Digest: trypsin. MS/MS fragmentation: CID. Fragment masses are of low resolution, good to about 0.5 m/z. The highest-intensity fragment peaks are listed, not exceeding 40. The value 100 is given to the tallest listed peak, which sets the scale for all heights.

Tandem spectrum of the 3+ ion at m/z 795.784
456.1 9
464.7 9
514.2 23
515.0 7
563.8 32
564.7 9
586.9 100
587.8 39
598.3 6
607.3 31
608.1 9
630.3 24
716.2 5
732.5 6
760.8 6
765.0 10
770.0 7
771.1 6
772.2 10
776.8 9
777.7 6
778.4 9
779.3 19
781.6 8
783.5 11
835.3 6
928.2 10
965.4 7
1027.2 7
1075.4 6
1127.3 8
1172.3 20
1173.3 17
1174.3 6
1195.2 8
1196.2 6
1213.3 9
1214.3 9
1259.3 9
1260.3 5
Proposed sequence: TPSTDVVEVVVSPPYVFLPLVK
Conf.: 0.90
PTMs: none
Chemical formula: C114H181N23O32
Theoretical neutral mass: 2384.3243 Da
Explained intensity: 66%
Cleavages seen: 8 of 21
Explained peaks:
456.1 → y4
464.7 → b9++
514.2 → b10++
563.8 → b11++
586.9 → y10++
607.3 → b12++
630.3 → y11++
716.2 → y6
776.8 → b15-H2O++
779.3 → y14++
835.3 → b16++
928.2 → b9
965.4 → b18++
1027.2 → b10
1075.4 → y9
1172.3 → y10
1173.3 → y10 iso1
1213.3 → b12
1259.3 → y11
1260.3 → y11 iso1